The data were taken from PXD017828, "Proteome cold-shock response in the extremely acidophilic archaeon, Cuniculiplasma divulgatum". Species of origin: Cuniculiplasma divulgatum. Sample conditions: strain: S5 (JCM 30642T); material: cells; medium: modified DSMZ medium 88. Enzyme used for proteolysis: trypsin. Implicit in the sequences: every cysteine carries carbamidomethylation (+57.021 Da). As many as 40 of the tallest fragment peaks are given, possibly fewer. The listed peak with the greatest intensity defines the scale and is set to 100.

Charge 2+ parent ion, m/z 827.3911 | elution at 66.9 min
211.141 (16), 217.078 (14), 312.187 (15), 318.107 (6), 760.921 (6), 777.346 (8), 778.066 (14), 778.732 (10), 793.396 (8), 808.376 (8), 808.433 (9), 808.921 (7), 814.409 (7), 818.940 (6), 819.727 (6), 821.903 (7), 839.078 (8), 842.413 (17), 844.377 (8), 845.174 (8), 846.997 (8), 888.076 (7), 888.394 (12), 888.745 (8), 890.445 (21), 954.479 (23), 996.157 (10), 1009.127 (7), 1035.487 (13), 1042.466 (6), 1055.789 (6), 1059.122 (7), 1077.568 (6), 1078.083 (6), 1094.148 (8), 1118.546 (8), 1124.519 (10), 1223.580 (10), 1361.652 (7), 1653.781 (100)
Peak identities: {"1124.519": "y9", "1223.580": "y10", "318.107": "b3"}
Rank 1: MADIVENFSEELEK, 0.60
Precursor neutral mass: 1652.768 Da